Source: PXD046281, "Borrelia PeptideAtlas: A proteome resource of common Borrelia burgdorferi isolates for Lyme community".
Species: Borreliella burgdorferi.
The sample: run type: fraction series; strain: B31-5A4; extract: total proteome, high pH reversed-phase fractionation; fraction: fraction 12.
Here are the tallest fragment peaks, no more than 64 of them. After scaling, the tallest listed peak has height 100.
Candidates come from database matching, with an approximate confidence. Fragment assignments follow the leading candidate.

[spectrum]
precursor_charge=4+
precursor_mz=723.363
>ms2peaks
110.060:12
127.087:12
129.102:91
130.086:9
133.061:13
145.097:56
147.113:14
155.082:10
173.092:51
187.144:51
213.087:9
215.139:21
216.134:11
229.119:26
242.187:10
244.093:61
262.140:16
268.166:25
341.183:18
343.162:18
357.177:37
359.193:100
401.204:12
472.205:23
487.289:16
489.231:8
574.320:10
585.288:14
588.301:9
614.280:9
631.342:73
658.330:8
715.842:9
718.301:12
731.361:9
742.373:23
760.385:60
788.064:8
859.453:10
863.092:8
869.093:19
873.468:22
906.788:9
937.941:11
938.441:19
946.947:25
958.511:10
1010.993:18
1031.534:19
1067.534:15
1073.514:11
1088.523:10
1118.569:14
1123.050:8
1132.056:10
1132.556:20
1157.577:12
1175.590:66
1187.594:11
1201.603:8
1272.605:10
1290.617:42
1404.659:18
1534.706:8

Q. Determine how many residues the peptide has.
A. Length: 28 residues.

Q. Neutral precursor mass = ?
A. Multiplying (m/z − 1.00728) by 4 gives a neutral mass of 2889.423 Da.

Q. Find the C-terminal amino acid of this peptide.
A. Lysine, written K.

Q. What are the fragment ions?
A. y1 = 147.113, y2 = 262.140, y3 = 359.193, y4 = 487.289, y5 = 574.320, y6 = 631.342, y7 = 760.385, y8 = 873.468, y10 = 1031.534, y11 = 1118.569, y12 = 1175.590, y12^2 = 588.301, y13 = 1290.617, y14 = 1404.659, y19^2 = 946.947, y20^2 = 1010.993, y21^2 = 1067.534, y22^2 = 1132.056, y23^3 = 788.064, y25^3 = 869.093, y26^3 = 906.788, b2 = 173.092, b4 = 401.204, y1-H2O = 129.102, y1-NH3 = 130.086, y3-H2O = 341.183, y7-H2O = 742.373, y12-H2O = 1157.577, y13-H2O = 1272.605, y19-H2O^2 = 937.941, y19-NH3^2 = 938.441, y22-H2O^2 = 1123.050, b2-H2O = 155.082, b3-H2O = 268.166, a2 = 145.097, int TI-CO = 187.144, int PD = 213.087, int TI = 215.139, int SK = 216.134, int ID = 229.119, int LK = 242.187, int DQ = 244.093, int DQV = 343.162, int IDQ = 357.177, int DQVE = 472.205, y22^2 iso1 = 1132.556

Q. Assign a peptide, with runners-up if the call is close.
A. ATIDQVELKGTSDKNN[Deamidated]GSGTLEGSKPDK, probability 90% / ATIDQVELKGTSDKN[Deamidated]NGSGTLEGSKPDK, probability 5%
Localization is not certain.

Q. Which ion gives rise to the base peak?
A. The signal at m/z 359.193 corresponds to y3, namely the last 3 residues (PDK), charge 1+.

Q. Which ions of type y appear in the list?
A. y1, y2, y3, y4, y5, y6, y7, y8, y10, y11, y12, y13, y14, y19, y20, y21, y22, y23, y25 and y26.

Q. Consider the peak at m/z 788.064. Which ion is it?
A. m/z: 788.064 | Ion: y23^3 | Description: the last 23 residues (VELKGTSDKNNGSGTLEGSKPDK), charge 3+